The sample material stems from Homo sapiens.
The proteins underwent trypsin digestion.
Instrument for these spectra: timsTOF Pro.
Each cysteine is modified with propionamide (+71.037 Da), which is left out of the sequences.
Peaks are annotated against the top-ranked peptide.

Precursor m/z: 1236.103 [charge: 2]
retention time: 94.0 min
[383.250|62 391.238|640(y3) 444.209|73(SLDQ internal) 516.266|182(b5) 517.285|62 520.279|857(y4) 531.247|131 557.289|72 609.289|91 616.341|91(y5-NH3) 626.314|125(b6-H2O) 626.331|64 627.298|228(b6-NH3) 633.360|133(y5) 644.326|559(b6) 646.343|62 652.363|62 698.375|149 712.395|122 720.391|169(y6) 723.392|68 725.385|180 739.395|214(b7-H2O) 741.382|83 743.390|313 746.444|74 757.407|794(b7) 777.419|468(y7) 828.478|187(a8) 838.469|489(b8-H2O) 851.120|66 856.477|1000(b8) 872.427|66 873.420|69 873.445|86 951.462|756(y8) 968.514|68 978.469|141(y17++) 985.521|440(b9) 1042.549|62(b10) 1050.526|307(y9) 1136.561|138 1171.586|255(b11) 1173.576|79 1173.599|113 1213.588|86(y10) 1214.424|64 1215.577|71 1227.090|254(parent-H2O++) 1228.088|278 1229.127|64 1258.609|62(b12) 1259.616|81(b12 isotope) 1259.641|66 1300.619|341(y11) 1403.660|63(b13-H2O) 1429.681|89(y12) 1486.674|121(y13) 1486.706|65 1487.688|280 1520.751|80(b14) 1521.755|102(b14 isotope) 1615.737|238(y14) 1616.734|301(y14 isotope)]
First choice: ISSLDQLVEGESYVCGSIEPFK (almost certain)
Molecular formula: C109H171N25O38S
Calculated monoisotopic mass: 2470.1938 Da
Intensity explained: 76%
Bond coverage: 15 of 21
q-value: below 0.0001
Source protein: Serine/threonine-protein kinase DCLK1 (DCLK1, O15075)
Residues: 117-138
Protein's organism: Homo sapiens
Observed mass: 2470.191 Da
Residues the ladder does not order: I1-D5, P20-K22